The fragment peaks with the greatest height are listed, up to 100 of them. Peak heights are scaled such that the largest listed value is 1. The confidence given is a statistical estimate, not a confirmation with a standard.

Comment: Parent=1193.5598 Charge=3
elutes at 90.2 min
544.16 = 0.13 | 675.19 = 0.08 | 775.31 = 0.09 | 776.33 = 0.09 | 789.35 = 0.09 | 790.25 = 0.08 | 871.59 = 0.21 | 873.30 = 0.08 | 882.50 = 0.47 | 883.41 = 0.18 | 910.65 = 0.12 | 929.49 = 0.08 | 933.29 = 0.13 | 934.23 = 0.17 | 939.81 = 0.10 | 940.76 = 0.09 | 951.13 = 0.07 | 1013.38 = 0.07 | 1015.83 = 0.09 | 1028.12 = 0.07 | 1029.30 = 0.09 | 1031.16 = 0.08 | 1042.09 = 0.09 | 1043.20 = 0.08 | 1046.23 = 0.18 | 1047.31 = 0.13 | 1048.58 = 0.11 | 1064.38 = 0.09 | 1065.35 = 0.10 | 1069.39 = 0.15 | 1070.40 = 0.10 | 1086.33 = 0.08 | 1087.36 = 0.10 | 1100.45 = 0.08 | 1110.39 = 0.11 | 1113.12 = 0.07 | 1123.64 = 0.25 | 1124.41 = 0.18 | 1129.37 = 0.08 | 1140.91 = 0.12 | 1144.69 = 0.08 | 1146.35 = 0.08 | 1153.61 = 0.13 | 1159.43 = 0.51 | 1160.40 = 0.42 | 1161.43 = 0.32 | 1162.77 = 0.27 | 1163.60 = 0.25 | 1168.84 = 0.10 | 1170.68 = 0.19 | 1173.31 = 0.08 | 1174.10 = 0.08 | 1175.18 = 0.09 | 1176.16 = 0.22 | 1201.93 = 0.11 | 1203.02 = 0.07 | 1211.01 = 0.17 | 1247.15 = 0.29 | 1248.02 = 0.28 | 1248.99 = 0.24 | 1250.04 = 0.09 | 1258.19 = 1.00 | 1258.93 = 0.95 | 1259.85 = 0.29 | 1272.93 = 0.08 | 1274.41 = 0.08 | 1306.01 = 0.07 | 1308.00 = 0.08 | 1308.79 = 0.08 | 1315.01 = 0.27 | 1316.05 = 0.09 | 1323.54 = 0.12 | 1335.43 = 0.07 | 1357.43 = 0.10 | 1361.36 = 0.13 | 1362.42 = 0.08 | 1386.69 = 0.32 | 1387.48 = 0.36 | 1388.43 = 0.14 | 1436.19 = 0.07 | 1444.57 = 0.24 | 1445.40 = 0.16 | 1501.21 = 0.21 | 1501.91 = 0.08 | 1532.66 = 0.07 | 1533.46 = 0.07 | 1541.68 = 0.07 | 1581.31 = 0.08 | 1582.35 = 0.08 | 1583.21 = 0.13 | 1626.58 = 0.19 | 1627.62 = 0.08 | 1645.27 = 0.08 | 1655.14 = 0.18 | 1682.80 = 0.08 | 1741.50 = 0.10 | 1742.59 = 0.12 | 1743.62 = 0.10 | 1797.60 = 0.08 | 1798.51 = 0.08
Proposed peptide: QSLSYLDGSLPGDYGFDPLGLSDPEGTGGFIEPR and a sodium ion in place of a proton (+21.982 Da), position not fixed by the fragments, very likely
What each peak is: 675.19 (b_6-NH3), 775.31 (y_7), 789.35 (b_7-H2O), 871.59 (y_17++), 933.29 (y_9 or b_9-H2O), 939.81 (y_18++), 1013.38 (y_19++), 1042.09 (y_20++), 1064.38 (b_10), 1100.45 (b_21-H2O++), 1123.64 (y_21++), 1159.43 (y_11), 1160.40 (y_11 isotope), 1211.01 (b_23++), 1258.19 (y_24++), 1258.93 (b_24++), 1274.41 (y_12), 1323.54 (b_25++), 1386.69 (y_27++), 1444.57 (y_28++), 1533.46 (b_30++), 1645.27 (b_32-H2O++)

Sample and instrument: Peptides were generated by digestion with trypsin. Fragmentation technique: CID. MS2 resolution: low (0.5 m/z tolerance).